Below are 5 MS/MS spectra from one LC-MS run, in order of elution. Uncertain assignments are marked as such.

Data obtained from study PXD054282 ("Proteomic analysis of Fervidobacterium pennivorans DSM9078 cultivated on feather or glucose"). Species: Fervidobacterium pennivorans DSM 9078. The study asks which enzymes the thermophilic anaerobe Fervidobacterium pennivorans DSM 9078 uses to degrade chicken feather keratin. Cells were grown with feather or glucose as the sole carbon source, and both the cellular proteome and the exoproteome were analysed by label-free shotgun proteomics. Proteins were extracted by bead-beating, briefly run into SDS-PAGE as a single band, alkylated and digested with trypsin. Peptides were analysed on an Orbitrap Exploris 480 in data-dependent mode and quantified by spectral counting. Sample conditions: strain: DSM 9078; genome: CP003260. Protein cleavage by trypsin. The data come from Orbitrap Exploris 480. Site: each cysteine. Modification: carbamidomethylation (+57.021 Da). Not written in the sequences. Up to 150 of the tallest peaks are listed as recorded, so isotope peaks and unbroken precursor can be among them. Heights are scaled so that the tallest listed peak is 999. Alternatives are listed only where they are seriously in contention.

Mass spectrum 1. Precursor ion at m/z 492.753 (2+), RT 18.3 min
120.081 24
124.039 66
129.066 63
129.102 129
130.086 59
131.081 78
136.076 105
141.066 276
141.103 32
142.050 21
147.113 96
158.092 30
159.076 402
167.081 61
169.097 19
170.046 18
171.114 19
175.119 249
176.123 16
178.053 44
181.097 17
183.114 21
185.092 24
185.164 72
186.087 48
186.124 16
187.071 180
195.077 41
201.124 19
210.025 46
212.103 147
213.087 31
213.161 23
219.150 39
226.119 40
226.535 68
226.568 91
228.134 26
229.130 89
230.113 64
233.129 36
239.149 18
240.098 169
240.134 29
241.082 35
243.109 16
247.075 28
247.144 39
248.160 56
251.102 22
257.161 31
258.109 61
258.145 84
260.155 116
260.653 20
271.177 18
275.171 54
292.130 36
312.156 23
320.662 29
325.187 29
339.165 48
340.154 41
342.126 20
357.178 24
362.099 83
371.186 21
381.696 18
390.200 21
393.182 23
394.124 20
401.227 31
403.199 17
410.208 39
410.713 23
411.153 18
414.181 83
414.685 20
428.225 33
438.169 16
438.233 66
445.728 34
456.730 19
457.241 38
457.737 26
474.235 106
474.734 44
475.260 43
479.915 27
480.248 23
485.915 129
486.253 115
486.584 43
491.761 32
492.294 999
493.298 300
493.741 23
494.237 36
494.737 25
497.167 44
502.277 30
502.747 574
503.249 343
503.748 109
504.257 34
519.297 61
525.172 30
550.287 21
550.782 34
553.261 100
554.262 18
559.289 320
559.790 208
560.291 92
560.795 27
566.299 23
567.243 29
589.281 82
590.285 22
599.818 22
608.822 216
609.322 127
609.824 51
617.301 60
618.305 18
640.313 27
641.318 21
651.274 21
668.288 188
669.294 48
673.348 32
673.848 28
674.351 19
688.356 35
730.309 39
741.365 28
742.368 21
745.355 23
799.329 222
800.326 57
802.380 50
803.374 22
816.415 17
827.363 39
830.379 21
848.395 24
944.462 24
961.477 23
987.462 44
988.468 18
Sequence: APQVPEDTK
Estimated probability: 90%
Chemical formula: C42H69N11O16 | Calculated monoisotopic mass: 983.4924 Da | Matched intensity: 6% | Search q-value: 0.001 | Protein match: 2-amino-4-ketopentanoate thiolase (Ferpe_1991, H9UEU6)
Peak annotations: 129.102 -> y1-H2O; 130.086 -> y1-NH3; 141.103 -> a2; 147.113 -> y1; 169.097 -> b2; 248.160 -> y2; 457.241 -> y8 2+; 475.260 -> b5-H2O; 589.281 -> y5; 590.285 -> y5 13C; 688.356 -> y6; 816.415 -> y7

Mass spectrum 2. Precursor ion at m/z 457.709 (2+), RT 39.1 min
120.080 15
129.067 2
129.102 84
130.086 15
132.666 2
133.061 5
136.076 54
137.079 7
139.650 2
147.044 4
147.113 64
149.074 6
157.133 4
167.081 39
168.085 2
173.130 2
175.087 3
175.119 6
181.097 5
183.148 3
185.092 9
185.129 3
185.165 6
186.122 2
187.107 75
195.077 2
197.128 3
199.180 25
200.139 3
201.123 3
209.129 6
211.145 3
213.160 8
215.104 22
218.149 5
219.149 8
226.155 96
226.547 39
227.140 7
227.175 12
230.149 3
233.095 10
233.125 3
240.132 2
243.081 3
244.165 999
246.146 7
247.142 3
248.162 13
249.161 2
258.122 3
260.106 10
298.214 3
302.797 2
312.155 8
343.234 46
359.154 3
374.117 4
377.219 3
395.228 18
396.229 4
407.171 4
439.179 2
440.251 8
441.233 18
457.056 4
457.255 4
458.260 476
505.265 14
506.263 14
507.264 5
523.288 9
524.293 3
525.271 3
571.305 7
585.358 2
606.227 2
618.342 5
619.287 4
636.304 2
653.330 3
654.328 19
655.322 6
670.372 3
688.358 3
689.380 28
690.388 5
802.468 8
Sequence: EMMQFTK
Estimated probability: 90%
Chemical formula: C39H63N9O12S2 | Calculated monoisotopic mass: 913.4038 Da | Matched intensity: 11% | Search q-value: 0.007 | Protein match: Flagellin (Ferpe_1849, H9UEF6)
Peak annotations: 120.080 -> Imm-F; 129.102 -> y1-H2O; 130.086 -> y1-NH3; 147.113 -> y1; 230.149 -> y2-H2O; 233.095 -> a2; 243.081 -> b2-H2O; 248.162 -> y2; 374.117 -> b3-H2O; 377.219 -> y3-H2O; 395.228 -> y3; 396.229 -> y3 13C; 523.288 -> y4; 524.293 -> y4 13C; 654.328 -> y5
Another precursor seems to contribute: ILAIGTEAK, 2+, precursor 458.28. Ions: 218.149 -> y2; 227.175 -> b2; 298.214 -> b3; 505.265 -> y5; 618.342 -> y6; 689.380 -> y7; 802.468 -> y8

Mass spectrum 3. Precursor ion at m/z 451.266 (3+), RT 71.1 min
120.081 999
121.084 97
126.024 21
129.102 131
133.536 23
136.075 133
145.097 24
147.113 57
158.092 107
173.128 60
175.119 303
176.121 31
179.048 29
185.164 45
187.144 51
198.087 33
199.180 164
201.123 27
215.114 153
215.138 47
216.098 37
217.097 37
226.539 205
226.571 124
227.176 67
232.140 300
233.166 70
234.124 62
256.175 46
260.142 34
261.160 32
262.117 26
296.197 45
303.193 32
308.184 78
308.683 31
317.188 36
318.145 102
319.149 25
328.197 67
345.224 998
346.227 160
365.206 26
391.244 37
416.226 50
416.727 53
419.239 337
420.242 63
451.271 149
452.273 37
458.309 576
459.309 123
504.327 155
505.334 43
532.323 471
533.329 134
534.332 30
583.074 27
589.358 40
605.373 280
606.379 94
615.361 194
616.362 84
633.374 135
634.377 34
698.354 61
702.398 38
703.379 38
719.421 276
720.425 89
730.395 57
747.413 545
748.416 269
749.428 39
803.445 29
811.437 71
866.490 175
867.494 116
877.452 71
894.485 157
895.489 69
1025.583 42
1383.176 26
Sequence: RVYLTNFLIGR
Estimated probability: 99%
Chemical formula: C63H102N18O15 | Calculated monoisotopic mass: 1350.7772 Da | Matched intensity: 84% | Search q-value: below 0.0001 | Protein match: Acyltransferase 3 domain-containing protein (Ferpe_1858, H9UEG5)
Peak annotations: 120.081 -> b2-NH3 2+; 136.075 -> Imm-Y; 158.092 -> y1-NH3; 175.119 -> y1; 176.121 -> y1 13C; 187.144 -> int LT-CO; 198.087 -> int TN-H2O; 199.180 -> int LI-CO; 215.114 -> y2-NH3; 215.138 -> int LT; 216.098 -> int TN; 227.176 -> int LI; 232.140 -> y2; 233.166 -> int FL-CO; 234.124 -> int NF-CO; 256.175 -> b2; 261.160 -> int FL; 262.117 -> int NF; 303.193 -> y5 2+; 308.184 -> b5-H2O 2+; 308.683 -> b5-H2O 2+ 13C; 317.188 -> b5 2+; 328.197 -> y3-NH3; 345.224 -> y3; 346.227 -> y3 13C; 365.206 -> b6-H2O 2+; 391.244 -> a3; 419.239 -> b3; 420.242 -> b3 13C; 458.309 -> y4; 459.309 -> y4 13C; 504.327 -> a4; 505.334 -> a4 13C; 532.323 -> b4; 533.329 -> b4 13C; 534.332 -> b4 13C2; 605.373 -> y5; 606.379 -> y5 13C; 615.361 -> b5-H2O; 616.362 -> b5-H2O 13C; 633.374 -> b5; 634.377 -> b5 13C; 702.398 -> y6-NH3; 719.421 -> y6; 720.425 -> y6 13C; 730.395 -> b6-NH3; 747.413 -> b6; 748.416 -> b6 13C; 803.445 -> y7-NH3; 866.490 -> a7; 867.494 -> a7 13C; 877.452 -> b7-NH3; 894.485 -> b7; 895.489 -> b7 13C

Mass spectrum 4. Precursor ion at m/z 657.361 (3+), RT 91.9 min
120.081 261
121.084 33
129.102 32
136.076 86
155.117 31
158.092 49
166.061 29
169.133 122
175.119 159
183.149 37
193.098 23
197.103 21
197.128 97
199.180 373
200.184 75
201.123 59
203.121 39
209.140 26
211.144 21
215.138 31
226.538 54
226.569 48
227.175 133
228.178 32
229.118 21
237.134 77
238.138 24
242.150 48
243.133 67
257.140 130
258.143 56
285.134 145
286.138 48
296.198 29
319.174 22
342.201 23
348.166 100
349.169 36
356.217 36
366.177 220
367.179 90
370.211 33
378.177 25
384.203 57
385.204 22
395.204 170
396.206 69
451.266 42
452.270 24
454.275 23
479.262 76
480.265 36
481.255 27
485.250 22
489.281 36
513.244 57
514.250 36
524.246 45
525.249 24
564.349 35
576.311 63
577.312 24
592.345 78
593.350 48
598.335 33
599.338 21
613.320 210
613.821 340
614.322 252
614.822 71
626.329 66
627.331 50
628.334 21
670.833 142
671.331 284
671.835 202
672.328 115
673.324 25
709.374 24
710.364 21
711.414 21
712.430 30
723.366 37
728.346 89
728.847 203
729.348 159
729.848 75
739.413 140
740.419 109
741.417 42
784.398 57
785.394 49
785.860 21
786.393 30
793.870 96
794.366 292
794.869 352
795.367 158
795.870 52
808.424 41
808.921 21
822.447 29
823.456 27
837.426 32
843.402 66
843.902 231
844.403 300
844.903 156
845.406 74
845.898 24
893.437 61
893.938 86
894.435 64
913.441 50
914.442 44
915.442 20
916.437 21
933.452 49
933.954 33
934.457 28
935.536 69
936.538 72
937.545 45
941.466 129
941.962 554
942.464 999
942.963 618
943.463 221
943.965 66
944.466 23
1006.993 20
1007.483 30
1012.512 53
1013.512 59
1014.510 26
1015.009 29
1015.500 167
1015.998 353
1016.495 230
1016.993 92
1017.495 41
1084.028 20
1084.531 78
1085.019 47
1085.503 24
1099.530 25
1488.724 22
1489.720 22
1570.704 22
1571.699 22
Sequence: GAILDIEGDEVKIILDEK
Estimated probability: 60%
Peak annotations: 129.102 -> y1-H2O; 242.150 -> b3; 258.143 -> y2-H2O; 712.430 -> y6-H2O; 808.424 -> y14 2+; 808.921 -> y14 2+ 13C

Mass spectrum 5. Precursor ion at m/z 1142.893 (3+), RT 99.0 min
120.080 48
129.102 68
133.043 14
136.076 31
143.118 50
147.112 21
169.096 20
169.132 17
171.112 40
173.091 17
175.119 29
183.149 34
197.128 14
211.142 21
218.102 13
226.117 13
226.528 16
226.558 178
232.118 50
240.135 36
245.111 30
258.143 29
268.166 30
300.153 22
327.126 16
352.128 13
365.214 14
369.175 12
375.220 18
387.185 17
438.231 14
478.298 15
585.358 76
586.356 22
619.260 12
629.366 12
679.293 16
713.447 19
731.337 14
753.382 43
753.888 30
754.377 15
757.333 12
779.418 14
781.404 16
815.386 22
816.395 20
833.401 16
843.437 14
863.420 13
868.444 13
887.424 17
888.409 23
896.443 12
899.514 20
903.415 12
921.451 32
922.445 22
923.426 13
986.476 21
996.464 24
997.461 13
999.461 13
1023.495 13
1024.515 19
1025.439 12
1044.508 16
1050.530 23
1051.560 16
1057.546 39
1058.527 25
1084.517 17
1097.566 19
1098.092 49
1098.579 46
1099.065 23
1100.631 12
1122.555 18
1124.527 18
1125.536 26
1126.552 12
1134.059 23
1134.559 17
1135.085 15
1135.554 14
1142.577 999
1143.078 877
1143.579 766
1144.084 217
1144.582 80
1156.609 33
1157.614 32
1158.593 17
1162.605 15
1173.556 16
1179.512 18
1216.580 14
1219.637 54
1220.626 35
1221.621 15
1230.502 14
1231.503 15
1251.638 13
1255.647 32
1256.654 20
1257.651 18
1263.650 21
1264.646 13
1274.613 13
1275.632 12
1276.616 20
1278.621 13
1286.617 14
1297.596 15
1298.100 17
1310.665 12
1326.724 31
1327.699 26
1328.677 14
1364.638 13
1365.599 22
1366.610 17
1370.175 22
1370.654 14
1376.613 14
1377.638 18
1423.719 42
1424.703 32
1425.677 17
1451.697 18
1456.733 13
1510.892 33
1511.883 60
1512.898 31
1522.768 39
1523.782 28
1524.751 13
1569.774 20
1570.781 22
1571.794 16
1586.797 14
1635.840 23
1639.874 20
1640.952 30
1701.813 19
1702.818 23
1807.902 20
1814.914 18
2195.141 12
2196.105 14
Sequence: EKETMTIYYDTLMTAIVCSNYWKPIVEK
Estimated probability: 90%
Chemical formula: C155H240N34O47S3 | Calculated monoisotopic mass: 3425.6597 Da | Matched intensity: 12% | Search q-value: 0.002 | Protein match: ABC-type dipeptide transport system, periplasmic component (Ferpe_1462, H9UDD8)
Peak annotations: 129.102 -> y1-H2O; 133.043 -> Imm-C(cam); 136.076 -> Imm-Y; 147.112 -> y1; 240.135 -> b2-H2O; 258.143 -> b2; 369.175 -> b3-H2O; 375.220 -> y3; 387.185 -> b3; 585.358 -> y5; 586.356 -> y5 13C; 619.260 -> b5; 679.293 -> b11-H2O 2+; 713.447 -> y6; 753.382 -> y12-NH3 2+; 753.888 -> y12-NH3 2+ 13C; 815.386 -> b7-H2O; 816.395 -> b7-H2O 13C; 833.401 -> b7; 899.514 -> y7; 996.464 -> b8; 997.461 -> b8 13C; 1263.650 -> y10; 1264.646 -> y10 13C; 1423.719 -> y11; 1522.768 -> y12; 1523.782 -> y12 13C; 1635.840 -> y13; 1807.902 -> y15